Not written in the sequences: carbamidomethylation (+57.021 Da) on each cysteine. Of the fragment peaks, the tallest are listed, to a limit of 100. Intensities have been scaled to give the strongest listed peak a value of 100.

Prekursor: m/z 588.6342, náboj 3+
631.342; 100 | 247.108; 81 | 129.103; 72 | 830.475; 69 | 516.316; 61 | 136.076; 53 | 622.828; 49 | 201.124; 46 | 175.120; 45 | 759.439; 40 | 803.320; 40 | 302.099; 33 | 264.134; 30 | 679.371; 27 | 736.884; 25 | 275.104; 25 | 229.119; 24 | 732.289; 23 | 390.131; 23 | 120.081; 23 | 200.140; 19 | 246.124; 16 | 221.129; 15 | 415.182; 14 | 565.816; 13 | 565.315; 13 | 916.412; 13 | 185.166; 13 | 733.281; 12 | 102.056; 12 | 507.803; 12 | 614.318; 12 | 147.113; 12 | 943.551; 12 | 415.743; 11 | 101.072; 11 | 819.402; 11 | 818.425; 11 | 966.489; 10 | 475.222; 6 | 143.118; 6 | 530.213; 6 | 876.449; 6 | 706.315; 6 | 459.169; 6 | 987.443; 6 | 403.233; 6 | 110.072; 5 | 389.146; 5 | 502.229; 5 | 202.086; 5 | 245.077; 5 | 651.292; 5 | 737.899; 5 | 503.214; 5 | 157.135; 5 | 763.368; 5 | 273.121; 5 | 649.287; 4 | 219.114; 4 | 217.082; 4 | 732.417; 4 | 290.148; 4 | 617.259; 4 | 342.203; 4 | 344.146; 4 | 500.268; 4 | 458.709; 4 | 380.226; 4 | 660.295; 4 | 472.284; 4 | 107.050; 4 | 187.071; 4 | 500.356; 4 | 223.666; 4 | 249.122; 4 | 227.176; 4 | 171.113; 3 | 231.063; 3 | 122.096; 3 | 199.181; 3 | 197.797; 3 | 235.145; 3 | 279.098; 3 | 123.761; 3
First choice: QYDIDDAIAKN(deam)LIDR
Est. probability: 0.99
PTMs: deamidation on N11
Elemental formula: C76H122N20O28
Precursor mass error: +4.0 ppm
Order taken from the database: none
Peak annotations: y1 at 175.120 | y2 at 290.148 | y3 at 403.233 | y4 at 516.316 | y5 at 631.342 | y6 at 759.439 | y6^2+ at 380.226 | y7 at 830.475 | y7^2+ at 415.743 | y8 at 943.551 | y8^2+ at 472.284 | y9^2+ at 507.803 | y10^2+ at 565.315 | y11^2+ at 622.828 | y12^2+ at 679.371 | y13^2+ at 736.884 | y14^2+ at 818.425 | y2-17 at 273.121 | y5-17 at 614.318 | b2-17 at 275.104 | b3-18 at 389.146 | b3-17 at 390.131 | b4-18 at 502.229 | b4-17 at 503.214 | b5-18 at 617.259 | b6-18 at 732.289 | b7-18 at 803.320 | b8-18 at 916.412 | b9-18 at 987.443 | a1 at 101.072 | a2 at 264.134 | internal DA at 187.071 | internal LI-28 at 199.181 | internal AK at 200.140 | internal DI-28 at 201.124 | internal LI at 227.176 | internal DI at 229.119 | internal DD at 231.063 | internal YD at 279.098 | internal DDA at 302.099 | internal N(deam)LI at 342.203 | internal DID at 344.146 | internal IDDA at 415.182 | Y immonium at 136.076 | y10^2+ M+1 at 565.816

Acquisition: Organism: Homo sapiens. Recorded for this sample: material: cell line. Digestion enzyme: trypsin. MS2 fragmentation method: HCD.